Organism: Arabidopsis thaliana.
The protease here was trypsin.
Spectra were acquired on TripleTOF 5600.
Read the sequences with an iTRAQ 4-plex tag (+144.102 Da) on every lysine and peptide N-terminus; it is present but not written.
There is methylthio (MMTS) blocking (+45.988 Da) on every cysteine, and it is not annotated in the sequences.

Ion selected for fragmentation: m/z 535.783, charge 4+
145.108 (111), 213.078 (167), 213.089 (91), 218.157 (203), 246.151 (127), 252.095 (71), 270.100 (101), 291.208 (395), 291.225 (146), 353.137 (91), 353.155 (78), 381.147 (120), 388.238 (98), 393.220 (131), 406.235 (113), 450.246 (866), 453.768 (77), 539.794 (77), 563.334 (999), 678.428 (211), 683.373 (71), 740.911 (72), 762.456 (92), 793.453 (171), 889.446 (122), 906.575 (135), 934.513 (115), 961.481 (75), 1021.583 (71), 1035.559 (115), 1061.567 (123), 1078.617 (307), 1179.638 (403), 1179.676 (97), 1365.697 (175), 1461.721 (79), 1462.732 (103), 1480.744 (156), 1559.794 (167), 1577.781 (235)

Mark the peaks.
291.208 (y1 +K) | 406.235 (y2 +D) | 678.428 (y3 +K) | 793.453 (y4 +D) | 453.768 (y5²⁺ +L) | 1021.583 (y6 +D) | 1078.617 (y7 +G) | 539.794 (y7²⁺) | 1179.638 (y8 +T) | 1365.697 (y10 +GE) | 1480.744 (y11 +D) | 1577.781 (y12 +P) | 246.151 (b1 +T) | 393.220 (b2 +F) | 450.246 (b3 +G) | 563.334 (b4 +L) | 961.481 (b8) | 388.238 (y2-H2O) | 1061.567 (y7-NH3) | 1462.732 (y11-H2O) | 1559.794 (y12-H2O) | 218.157 (a1) | 145.108 (cleaved tag)

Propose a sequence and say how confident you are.
- TFGLPDGETGDLDKDK | 99%

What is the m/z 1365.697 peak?
The ion observed at m/z 1365.697 is y10. It represents the last 10 residues (GETGDLDKDK), charge 1+.